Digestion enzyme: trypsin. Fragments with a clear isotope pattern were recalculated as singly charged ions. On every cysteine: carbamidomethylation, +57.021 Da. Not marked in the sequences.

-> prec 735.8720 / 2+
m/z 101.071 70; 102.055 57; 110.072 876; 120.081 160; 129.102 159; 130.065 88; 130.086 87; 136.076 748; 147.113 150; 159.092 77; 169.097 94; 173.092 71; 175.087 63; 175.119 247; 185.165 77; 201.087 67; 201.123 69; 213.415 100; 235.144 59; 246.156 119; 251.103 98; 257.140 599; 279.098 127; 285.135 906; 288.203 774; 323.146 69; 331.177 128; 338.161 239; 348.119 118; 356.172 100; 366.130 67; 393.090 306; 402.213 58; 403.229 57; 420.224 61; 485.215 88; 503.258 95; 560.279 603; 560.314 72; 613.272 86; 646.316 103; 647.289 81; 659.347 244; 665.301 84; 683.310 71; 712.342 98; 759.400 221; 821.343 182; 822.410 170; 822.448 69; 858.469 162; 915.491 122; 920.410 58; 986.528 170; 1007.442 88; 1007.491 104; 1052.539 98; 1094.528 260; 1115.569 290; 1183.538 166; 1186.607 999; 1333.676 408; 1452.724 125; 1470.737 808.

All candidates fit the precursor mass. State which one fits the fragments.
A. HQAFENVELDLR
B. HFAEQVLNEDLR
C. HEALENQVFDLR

B: HFAEQVLNEDLR. The b and y ion matches total 7 for A, 16 for B and 5 for C.

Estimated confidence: 99%
Explained peaks: 175.119 [y1] | 288.203 [y2] | 403.229 [y3] | 646.316 [y5] | 759.400 [y6] | 858.469 [y7] | 986.528 [y8] | 1115.569 [y9] | 1186.607 [y10] | 1333.676 [y11] | 285.135 [b2] | 356.172 [b3] | 485.215 [b4] | 613.272 [b5] | 712.342 [b6] | 1183.538 [b10] | 338.161 [b3-18] | 257.140 [a2] | 1470.737 [precursor] | 173.092 [internal-AE-28] | 201.087 [internal-AE] | 101.071 [imm. Q] | 102.055 [imm. E] | 110.072 [imm. H] | 120.081 [imm. F]